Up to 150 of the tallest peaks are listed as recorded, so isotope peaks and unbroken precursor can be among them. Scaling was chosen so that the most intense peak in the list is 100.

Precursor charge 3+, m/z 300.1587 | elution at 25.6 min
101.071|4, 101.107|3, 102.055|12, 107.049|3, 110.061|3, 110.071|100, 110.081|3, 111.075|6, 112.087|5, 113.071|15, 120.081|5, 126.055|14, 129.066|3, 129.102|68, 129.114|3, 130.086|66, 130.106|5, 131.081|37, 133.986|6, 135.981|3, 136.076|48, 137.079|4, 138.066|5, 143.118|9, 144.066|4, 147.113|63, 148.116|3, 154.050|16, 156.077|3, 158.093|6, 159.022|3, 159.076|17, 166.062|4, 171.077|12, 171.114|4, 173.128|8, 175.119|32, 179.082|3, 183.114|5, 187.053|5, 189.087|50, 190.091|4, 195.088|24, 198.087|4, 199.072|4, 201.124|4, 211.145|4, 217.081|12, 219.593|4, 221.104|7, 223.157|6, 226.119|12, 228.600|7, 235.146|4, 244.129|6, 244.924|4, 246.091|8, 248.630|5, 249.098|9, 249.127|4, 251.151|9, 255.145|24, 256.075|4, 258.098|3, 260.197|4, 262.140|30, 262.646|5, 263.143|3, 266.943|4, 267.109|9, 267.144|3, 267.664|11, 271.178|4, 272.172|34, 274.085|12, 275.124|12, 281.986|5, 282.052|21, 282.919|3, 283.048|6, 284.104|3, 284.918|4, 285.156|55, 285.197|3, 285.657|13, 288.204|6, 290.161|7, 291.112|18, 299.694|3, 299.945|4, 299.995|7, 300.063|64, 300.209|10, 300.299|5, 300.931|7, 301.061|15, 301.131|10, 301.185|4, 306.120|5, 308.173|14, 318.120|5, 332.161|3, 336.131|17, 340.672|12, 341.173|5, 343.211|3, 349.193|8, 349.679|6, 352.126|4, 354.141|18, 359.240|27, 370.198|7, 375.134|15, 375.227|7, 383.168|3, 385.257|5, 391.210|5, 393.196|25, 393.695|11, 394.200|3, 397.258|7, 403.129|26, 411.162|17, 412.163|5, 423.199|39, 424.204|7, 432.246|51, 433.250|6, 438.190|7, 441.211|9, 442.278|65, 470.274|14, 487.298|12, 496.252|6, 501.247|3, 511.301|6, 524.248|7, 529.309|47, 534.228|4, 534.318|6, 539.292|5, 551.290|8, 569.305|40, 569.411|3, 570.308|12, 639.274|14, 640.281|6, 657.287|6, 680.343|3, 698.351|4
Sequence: ISEHGLDK [0.99]
PTMs: none
Bond coverage: 7 of 7
From protein: B3/B4 tRNA-binding domain-containing protein (A0A8R1WIQ6)
Location: 29-36
Order not fixed by the main ion series: none
Ion assignments: 147.113 = y1 +K, 262.140 = y2 +D, 375.227 = y3 +L, 432.246 = y4 +G, 569.305 = y5 +H, 285.156 = y5^2+, 698.351 = y6 +E, 349.679 = y6^2+, 393.196 = y7^2+ +S, 201.124 = b2 +IS, 524.248 = b5 +EHG, 129.102 = y1-18, 130.086 = y1-17, 244.129 = y2-18, 551.290 = y5-18, 680.343 = y6-18, 340.672 = y6-18^2+, 183.114 = b2-18, 173.128 = a2, 496.252 = a5, 308.173 = internal-HGL, 336.131 = internal-SEH-18, 354.141 = internal-SEH, 411.162 = internal-SEHG, 423.199 = internal-HGLD, 101.107 = immonium K, 102.055 = immonium E, 110.071 = immonium H, 111.075 = immonium H iso1, 130.106 = y1-18 iso1, 148.116 = y1 iso1, 263.143 = y2 iso1, 285.657 = y5^2+ iso1, 341.173 = y6-18^2+ iso1, 393.695 = y7^2+ iso1, 394.200 = y7^2+ iso2, 412.163 = internal-SEHG iso1, 424.204 = internal-HGLD iso1, 433.250 = y4 iso1, 570.308 = y5 iso1

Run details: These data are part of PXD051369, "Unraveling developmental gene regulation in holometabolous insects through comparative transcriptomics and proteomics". The sample analysed here came from Bombyx mori. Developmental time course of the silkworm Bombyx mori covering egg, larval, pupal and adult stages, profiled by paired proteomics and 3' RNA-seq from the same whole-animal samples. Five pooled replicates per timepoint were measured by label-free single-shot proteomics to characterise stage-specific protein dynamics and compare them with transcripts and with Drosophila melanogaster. Conditions of this sample: material: whole animal; time: egg, freshly laid (white); stage: egg. Proteolysis was carried out with trypsin. The measurements used Orbitrap Exploris 480 as the mass spectrometer and HCD for fragmentation.